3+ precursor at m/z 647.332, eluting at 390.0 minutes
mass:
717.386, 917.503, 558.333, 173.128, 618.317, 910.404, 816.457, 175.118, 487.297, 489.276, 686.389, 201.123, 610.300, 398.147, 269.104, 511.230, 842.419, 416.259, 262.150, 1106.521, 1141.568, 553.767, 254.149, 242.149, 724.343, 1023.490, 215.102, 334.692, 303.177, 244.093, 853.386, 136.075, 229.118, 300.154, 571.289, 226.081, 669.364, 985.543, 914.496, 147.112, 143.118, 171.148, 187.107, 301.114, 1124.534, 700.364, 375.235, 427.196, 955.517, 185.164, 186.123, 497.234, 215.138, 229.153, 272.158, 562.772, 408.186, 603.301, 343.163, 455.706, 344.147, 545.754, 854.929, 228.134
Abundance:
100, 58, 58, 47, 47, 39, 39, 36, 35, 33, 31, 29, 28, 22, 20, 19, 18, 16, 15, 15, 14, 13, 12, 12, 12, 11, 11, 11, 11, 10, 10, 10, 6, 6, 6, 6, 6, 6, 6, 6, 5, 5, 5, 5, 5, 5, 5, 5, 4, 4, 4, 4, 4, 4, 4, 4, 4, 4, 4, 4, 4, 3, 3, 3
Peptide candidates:
1. MHELVNEGITVVENLSR [99%]
Formula: C82H138N24O28S
Bonds covered: 15 of 16
Protein: Syntaxin-binding protein 1 (TRIADDRAFT_20443, B3RPC7)
Measured neutral mass: 1938.974 Da
Identified fragments: internal TV-CO at 173.13, y1 at 175.12, internal TV at 201.12, internal IT at 215.14, internal NE-H2O at 226.08, internal NL at 228.13, internal VE at 229.12, internal NE at 244.09, internal GIT-H2O at 254.15, y2 at 262.15, b2 at 269.10, internal GIT at 272.16, internal EGI at 300.15, internal NEG at 301.11, internal VNE at 343.16, y3 at 375.24, b3 at 398.15, b7++ at 427.20, b8++ at 455.71, y4 at 489.28, b4 at 511.23, b10-H2O++ at 553.77, b10++ at 562.77, b11-H2O++ at 603.30, b5 at 610.30, y5 at 618.32, y6-NH3 at 700.36, y6 at 717.39, b6 at 724.34, y7 at 816.46, b7 at 853.39, b8 at 910.40, y8 at 917.50, b9 at 1023.49, b10-H2O at 1106.52, b10 at 1124.53

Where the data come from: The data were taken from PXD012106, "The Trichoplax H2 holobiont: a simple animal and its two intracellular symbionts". Material from Trichoplax sp. H2 was analysed. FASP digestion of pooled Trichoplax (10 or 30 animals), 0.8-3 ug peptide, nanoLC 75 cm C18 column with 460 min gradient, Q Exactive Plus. Enzyme: trypsin. Fragmentation used: HCD.